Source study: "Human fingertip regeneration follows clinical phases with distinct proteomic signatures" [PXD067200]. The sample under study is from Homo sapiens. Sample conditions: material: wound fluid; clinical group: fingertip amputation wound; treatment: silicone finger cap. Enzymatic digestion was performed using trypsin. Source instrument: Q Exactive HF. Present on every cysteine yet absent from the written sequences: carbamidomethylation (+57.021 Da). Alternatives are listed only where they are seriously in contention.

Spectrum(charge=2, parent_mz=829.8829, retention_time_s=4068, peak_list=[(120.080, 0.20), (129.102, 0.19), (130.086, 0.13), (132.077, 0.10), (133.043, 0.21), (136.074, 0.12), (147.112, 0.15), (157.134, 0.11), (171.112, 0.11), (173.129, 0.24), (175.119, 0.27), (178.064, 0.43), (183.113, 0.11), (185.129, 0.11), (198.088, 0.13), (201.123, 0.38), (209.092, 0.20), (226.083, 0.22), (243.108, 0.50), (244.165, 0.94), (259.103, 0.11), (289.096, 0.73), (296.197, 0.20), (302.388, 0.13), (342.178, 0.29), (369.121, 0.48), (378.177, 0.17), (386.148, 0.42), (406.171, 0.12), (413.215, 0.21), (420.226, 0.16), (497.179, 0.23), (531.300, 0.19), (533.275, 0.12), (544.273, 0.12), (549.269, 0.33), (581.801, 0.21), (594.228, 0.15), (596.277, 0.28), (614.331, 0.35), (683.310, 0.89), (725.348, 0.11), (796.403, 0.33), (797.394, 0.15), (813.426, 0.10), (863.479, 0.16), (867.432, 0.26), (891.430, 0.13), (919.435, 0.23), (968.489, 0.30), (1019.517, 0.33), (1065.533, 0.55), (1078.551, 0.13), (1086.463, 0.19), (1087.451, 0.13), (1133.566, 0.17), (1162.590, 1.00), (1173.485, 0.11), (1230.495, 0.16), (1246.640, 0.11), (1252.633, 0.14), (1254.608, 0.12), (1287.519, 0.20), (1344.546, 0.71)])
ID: [-17.0265]-QPCQPPPQEPCIPK, probability 90%
Chemical formula: C72H111N19O22S2; Calculated mass: 1657.7592 Da; Matched intensity: 37%; Cleavages seen: 8 of 13; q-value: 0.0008; Neutral mass: 1657.751 Da; Residues whose order the peaks leave open: Q1-P2, P7-E9, P10-I12
Peak identities: y1 (147.112), y2 (244.165), y5 (614.331), y8 (968.489), y9 (1065.533), y9(2+) (533.275), y10 (1162.590), y10(2+) (581.801), b2 (209.092), b3 (369.121), b4 (497.179), b5 (594.228), y1-H2O (129.102), y1-NH3 (130.086), PCQ internal (386.148), QPPP internal (420.226), PPPQE internal (549.269), imm(C(cam)) (133.043)